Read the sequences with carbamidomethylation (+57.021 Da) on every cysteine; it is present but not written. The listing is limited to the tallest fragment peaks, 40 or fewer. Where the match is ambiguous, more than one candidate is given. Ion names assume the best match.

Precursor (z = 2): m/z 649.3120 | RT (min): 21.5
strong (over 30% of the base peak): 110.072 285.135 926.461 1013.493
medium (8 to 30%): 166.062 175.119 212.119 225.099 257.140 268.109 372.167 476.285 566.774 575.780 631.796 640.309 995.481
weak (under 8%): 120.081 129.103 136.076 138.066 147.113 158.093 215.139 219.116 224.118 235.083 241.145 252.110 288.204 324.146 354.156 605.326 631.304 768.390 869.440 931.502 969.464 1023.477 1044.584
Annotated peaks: 175.119 y1, 288.204 y2, 476.285 y4, 605.326 y5, 768.390 y6, 869.440 y7, 926.461 y8, 1013.493 y9, 575.780 y10 2+, 285.135 b2, 372.167 b3, 158.093 y1-NH3, 995.481 y9-H2O, 566.774 y10-H2O 2+, 354.156 b3-H2O, 257.140 a2, 640.309 p-H2O 2+, 215.139 int TI, 225.099 int HS, 110.072 immonium H, 120.081 immonium F, 136.076 immonium Y
Top candidate: FHSGTYESTIR - high
Elemental formula: C57H84N16O19; Calculated mass: 1296.6099 Da; Share of listed intensity explained: 80%; Bonds covered: 9 of 10; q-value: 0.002; Organism: Gibberella zeae; Measured neutral mass: 1296.609 Da; Order taken from the database: S8-T9

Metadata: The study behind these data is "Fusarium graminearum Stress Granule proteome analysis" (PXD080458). Sample species: Fusarium graminearum. Sample conditions: extract: stress granule-enriched fraction. Digest: trypsin. Instrument of acquisition: Q Exactive.